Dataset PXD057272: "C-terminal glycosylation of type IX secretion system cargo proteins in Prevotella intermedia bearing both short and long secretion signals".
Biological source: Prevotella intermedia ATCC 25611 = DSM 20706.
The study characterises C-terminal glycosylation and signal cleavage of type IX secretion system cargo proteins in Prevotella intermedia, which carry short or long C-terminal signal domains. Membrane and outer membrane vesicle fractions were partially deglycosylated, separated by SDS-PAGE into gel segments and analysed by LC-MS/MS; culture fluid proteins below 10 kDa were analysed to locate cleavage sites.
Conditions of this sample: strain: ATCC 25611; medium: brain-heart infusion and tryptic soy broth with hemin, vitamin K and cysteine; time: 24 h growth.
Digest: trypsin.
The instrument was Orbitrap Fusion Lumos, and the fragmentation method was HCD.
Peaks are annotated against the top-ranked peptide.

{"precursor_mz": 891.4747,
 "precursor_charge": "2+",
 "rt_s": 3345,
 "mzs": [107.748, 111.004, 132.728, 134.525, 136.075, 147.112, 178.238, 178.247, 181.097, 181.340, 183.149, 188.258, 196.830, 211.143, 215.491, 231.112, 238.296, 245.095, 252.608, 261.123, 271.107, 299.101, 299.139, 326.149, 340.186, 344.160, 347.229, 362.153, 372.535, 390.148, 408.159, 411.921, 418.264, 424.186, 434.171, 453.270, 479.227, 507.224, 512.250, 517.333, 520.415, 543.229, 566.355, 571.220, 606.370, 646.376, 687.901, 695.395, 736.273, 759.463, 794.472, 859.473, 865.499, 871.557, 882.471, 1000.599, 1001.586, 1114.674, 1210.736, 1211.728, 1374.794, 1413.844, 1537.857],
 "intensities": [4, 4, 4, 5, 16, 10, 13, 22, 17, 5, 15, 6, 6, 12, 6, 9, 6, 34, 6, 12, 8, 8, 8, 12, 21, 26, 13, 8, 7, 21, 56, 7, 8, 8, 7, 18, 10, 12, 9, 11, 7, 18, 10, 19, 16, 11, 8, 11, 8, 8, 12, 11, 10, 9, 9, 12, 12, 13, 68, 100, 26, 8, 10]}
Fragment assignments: 136.075 Y immonium, 147.112 y1, 181.097 b2-64, 183.149 PI-28 internal, 211.143 PI internal, 245.095 b2, 261.123 PY internal, 340.186 PIE internal, 344.160 b3-64, 347.229 y3, 390.148 b3-18, 408.159 b3, 418.264 y4, 424.186 PYY internal, 453.270 PIEL internal, 507.224 b4-64, 517.333 y5, 543.229 a4, 566.355 PIELL internal, 571.220 b4, 606.370 y11^2+, 646.376 y6, 687.901 y12^2+, 695.395 PIELLQ[Deamidated] internal, 759.463 y7, 859.473 precursor-64^2+, 882.471 precursor-18^2+, 1001.586 y9, 1114.674 y10, 1211.728 y11, 1374.794 y12, 1537.857 y13
Proposed sequence: M[Oxidation]PYYPIELLQ[Deamidated]VATVK
Certainty: 0.50
Other possibilities: M[Oxidation]PYYPLELLQ[Deamidated]VATVK, 0.50
Measured neutral mass: 1780.935 Da